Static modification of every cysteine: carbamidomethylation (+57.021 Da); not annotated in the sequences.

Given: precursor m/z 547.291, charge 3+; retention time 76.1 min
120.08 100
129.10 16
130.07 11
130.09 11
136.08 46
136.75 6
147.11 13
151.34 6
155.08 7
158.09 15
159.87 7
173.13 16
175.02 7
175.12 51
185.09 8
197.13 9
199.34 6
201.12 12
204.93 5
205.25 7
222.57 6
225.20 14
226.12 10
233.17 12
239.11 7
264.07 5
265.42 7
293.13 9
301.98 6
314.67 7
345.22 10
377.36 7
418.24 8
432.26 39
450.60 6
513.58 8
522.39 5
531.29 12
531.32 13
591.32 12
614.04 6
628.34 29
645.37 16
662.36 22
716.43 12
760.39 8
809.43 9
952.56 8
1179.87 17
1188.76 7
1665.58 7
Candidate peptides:
  TPLHAAAFADNVSGLR, 0.99
Modified residues: none
Formula: C72H114N22O22
Intensity explained: 47%
Cleavages seen: 9 of 15
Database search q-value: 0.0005
From protein: Serine/threonine-protein phosphatase 6 regulatory ankyrin repeat subunit C (ANKRD52, Q8NB46)
Protein positions: 860-875
Species: Homo sapiens
Residues the ladder does not order: T1-A6, G14-L15
What each peak is:
120.08 100 imm F
129.10 16 unknown
130.07 11 unknown
130.09 11 unknown
136.08 46 unknown
136.75 6 unknown
147.11 13 unknown
151.34 6 unknown
155.08 7 unknown
158.09 15 y1-NH3
159.87 7 unknown
173.13 16 unknown
175.02 7 unknown
175.12 51 y1
185.09 8 unknown
197.13 9 unknown
199.34 6 unknown
201.12 12 unknown
204.93 5 unknown
205.25 7 unknown
222.57 6 unknown
225.20 14 unknown
226.12 10 unknown
233.17 12 unknown
239.11 7 unknown
264.07 5 unknown
265.42 7 unknown
293.13 9 unknown
301.98 6 unknown
314.67 7 y6-NH3(2+)
345.22 10 y3
377.36 7 unknown
418.24 8 unknown
432.26 39 y4
450.60 6 unknown
513.58 8 unknown
522.39 5 unknown
531.29 12 unknown
531.32 13 y5
591.32 12 b6
614.04 6 unknown
628.34 29 y6-NH3
645.37 16 y6
662.36 22 b7
716.43 12 unknown
760.39 8 y7
809.43 9 b8
952.56 8 unknown
1179.87 17 unknown
1188.76 7 unknown
1665.58 7 unknown

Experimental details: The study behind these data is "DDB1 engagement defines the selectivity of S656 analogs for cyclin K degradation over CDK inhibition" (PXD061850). Taxonomy: Homo sapiens. Experimental condition: strain: OCI-AML5; material: cells. The digest was prepared with trypsin. Measured on Q Exactive HF (HCD).